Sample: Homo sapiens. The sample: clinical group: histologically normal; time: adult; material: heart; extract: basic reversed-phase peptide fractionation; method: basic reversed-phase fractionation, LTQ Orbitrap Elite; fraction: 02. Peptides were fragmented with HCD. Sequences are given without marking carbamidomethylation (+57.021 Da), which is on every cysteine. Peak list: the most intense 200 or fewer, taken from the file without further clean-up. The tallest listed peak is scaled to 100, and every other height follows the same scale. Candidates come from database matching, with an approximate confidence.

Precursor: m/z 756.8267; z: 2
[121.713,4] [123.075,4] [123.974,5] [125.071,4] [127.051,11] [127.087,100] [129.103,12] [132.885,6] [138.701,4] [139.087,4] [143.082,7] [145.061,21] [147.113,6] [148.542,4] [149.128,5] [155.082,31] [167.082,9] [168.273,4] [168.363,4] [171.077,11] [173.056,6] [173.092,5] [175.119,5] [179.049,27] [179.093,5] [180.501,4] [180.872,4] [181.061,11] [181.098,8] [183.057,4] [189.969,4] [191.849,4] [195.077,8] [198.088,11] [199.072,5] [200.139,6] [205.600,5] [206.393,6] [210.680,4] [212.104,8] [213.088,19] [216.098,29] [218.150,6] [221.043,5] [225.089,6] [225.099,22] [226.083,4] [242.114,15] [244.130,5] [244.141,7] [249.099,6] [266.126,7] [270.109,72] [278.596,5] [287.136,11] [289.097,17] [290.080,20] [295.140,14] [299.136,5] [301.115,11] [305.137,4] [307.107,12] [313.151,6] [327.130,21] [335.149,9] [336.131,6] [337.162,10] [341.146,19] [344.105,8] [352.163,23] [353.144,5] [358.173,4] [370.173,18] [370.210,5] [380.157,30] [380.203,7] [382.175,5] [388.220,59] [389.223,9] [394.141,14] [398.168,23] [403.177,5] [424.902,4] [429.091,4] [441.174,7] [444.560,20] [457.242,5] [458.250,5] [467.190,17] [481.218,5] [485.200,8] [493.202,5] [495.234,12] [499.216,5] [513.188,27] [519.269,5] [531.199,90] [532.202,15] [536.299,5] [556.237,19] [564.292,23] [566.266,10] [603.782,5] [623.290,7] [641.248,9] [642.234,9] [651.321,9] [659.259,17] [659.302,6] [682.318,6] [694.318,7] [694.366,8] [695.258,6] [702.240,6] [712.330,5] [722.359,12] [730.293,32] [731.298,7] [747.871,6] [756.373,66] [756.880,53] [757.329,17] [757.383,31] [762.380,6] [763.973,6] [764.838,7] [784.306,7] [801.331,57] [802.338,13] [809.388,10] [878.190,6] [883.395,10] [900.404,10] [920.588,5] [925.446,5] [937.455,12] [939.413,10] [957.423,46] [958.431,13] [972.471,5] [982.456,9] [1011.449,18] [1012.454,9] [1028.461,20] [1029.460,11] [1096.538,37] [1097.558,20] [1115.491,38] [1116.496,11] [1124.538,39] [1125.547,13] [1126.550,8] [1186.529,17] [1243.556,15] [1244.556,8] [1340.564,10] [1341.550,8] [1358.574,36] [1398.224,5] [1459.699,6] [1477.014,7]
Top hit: GPN[+0.9840]GASAGVAAQHSQC
Conf.: firm, 99%
Calculated monoisotopic mass: 1511.6423 Da | Matched intensity: 55% | Bond coverage: 14 of 15 | Protein match: Pyruvate dehydrogenase E1 component subunit beta, mitochondrial (PDHB, P11177) | Residues: 146-161 | Protein's organism: Homo sapiens | Neutral mass: 1511.639 Da | Stretches of unproven order: G1-P2
Peak identities: 127.09 [a2]; 143.08 [internal-AA]; 145.06 [internal-N[+0.9840]G-CO]; 155.08 [b2]; 173.06 [internal-N[+0.9840]G]; 179.05 [y1]; 198.09 [internal-SQ-H2O]; 213.09 [internal-PN[+0.9840]]; 216.10 [internal-SQ]; 225.10 [internal-HS]; 242.11 [a3]; 266.13 [internal-QH]; 270.11 [b3]; 287.14 [internal-GASA]; 289.10 [y2-H2O]; 290.08 [y2-NH3]; 299.14 [a4]; 307.11 [y2]; 327.13 [b4]; 337.16 [internal-AQH]; 341.15 [internal-PN[+0.9840]GA]; 370.17 [a5]; 370.21 [internal-VAAQ]; 380.16 [b5-H2O]; 394.14 [y3]; 398.17 [b5]; 467.19 [b6-H2O]; 481.22 [internal-QHSQ]; 485.20 [b6]; 499.22 [internal-PN[+0.9840]GASA]; 513.19 [y4-H2O]; 531.20 [y4]; 532.20 [y4 iso1]; 556.24 [b7]; 603.78 [b14++]; 641.25 [y5-H2O]; 642.23 [y5-NH3]; 659.26 [y5]; 659.30 [b15-NH3++]; 694.32 [b9-H2O]; 712.33 [b9]; 730.29 [y6]; 731.30 [y6 iso1]; 784.31 [y7-NH3]; 801.33 [y7]; 802.34 [y7 iso1]; 900.40 [y8]; 939.41 [y9-H2O]; 957.42 [y9]; 958.43 [y9 iso1]; 982.46 [b12]; 1028.46 [y10]; 1029.46 [y10 iso1]; 1115.49 [y11]; 1116.50 [y11 iso1]; 1186.53 [y12]; 1243.56 [y13]; 1244.56 [y13 iso1]; 1340.56 [y14-H2O]; 1341.55 [y14-NH3]; 1358.57 [y14]